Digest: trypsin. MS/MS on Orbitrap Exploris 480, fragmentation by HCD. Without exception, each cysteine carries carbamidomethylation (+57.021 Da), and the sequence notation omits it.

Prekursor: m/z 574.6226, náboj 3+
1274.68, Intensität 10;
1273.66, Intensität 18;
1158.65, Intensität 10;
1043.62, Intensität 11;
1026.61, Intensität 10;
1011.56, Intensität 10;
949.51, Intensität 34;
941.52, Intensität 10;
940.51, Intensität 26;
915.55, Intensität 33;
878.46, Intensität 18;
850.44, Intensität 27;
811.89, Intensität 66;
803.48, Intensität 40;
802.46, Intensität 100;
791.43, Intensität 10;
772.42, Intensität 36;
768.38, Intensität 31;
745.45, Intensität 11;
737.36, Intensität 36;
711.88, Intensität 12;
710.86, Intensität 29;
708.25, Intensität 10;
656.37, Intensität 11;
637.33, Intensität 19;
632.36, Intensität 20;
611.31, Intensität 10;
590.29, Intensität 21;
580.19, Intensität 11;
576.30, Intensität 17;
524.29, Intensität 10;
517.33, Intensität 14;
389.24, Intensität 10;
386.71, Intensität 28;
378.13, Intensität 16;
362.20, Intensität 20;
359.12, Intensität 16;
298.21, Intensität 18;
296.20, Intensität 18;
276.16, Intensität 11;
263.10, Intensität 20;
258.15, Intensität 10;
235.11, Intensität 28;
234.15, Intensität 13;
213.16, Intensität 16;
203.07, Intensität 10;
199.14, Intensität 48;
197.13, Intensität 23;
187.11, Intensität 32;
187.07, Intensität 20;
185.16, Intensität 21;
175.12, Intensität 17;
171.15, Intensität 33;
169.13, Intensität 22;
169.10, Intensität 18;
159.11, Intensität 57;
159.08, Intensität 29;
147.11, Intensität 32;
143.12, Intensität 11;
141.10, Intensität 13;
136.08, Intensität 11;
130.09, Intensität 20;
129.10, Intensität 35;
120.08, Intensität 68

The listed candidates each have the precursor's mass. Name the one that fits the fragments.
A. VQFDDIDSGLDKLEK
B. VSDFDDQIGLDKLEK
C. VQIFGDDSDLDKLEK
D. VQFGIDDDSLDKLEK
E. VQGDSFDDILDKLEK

B, i.e. VSDFDDQIGLDKLEK. A count of matched b and y ions gives 8 for A, 15 for B, 7 for C, 7 for D and 7 for E.

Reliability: 99%
Assignments: imm F at 120.08, y1-H2O at 129.10, y1-NH3 at 130.09, y1 at 147.11, a2 at 159.11, b2-H2O at 169.10, b2 at 187.11, SD internal at 203.07, DF-CO internal at 235.11, y2-H2O at 258.15, DF internal at 263.10, y2 at 276.16, DDQ internal at 359.12, DFD internal at 378.13, y3 at 389.24, y4 at 517.33, y5 at 632.36, y11²⁺ at 637.33, y12²⁺ at 710.86, y6 at 745.45, y13²⁺ at 768.38, y7 at 802.46, y14²⁺ at 811.89, y8 at 915.55, y9 at 1043.62, y11 at 1273.66